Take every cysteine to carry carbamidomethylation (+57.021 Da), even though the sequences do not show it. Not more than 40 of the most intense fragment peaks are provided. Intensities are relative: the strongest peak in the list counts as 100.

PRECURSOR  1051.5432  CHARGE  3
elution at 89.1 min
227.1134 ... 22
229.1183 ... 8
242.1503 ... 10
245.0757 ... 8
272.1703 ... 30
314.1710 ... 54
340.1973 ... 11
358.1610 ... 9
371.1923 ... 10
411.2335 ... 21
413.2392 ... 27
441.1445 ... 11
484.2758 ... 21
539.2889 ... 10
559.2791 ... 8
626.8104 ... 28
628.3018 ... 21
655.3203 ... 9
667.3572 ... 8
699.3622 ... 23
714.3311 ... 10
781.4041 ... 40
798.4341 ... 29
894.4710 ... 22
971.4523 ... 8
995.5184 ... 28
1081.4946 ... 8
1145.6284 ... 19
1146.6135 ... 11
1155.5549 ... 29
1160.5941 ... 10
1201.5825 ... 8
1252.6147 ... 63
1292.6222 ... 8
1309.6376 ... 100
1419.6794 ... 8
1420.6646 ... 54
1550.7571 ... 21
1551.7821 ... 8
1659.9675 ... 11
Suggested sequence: AIEVASQVFNTLTEVIQGPCTLNQQALAH, probability 99%
Calculated monoisotopic mass: 3151.5972 Da | Precursor error: +3.4 ppm | Share of listed intensity explained: 79% | Peptide ends: one end was not made by the enzyme
Peaks accounted for: y2 +AH 227.1134; y3 +L 340.1973; y4 +A 411.2335; y5 +Q 539.2889; y6 +Q 667.3572; y7 +N 781.4041; y8 +L 894.4710; y9 +T 995.5184; y10 +C 1155.5549; y11 +P 1252.6147; y11++ 626.8104; y12 +G 1309.6376; y12++ 655.3203; y14 +IQ 1550.7571; b3 +AIE 314.1710; b4 +V 413.2392; b5 +A 484.2758; b7 +SQ 699.3622; b8 +V 798.4341; b11 +FNT 1160.5941; y12-NH3 1292.6222; y13-H2O 1419.6794; y13-NH3 1420.6646; internal EV 229.1183; internal IQ 242.1503

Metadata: Organism: Drosophila melanogaster. Dissected flight muscle (30 flies per sample) processed with iST kit (trypsin); peptides separated on 25 cm C18 nanoLC column, 100 min gradient; Q Exactive HF, data-dependent top-10 acquisition, label-free. Protease: trypsin. MS/MS on Q Exactive HF, fragmentation by HCD.